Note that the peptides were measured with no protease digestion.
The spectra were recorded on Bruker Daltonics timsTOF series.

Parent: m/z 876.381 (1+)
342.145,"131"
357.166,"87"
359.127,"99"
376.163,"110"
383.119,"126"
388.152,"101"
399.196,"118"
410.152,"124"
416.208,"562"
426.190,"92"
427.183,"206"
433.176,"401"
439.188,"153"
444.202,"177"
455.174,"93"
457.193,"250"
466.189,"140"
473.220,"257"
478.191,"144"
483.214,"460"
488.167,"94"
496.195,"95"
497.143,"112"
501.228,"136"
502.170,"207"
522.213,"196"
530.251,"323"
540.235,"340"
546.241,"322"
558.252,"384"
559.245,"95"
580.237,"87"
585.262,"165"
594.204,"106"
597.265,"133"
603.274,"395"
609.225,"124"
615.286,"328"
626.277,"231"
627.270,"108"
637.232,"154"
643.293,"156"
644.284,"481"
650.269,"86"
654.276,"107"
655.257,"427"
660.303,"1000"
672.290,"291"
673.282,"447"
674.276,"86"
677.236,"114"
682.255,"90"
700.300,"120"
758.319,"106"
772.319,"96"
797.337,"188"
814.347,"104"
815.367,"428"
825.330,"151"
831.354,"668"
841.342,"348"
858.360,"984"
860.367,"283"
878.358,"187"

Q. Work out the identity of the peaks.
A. y3 376.163, y4 433.176, y5 546.241, y6 603.274, y7 660.303, b5 444.202, b6 501.228, b7 558.252, b8 672.290, y7-NH3 643.293, y8-NH3 772.319, b5-H2O 426.190, b6-H2O 483.214, b7-H2O 540.235, b8-H2O 654.276, b8-NH3 655.257, a5 416.208, a7 530.251, prec-H2O 858.360

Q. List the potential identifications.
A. SEGGLGGNW (99%)

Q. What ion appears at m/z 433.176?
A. The identity of the m/z 433.176 peak is y4: the last 4 residues (GGNW), charge 1+.

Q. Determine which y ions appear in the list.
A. y3, y4, y5, y6 and y7.

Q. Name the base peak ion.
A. Peak m/z 660.303 -> y7: the last 7 residues (GGLGGNW), charge 1+.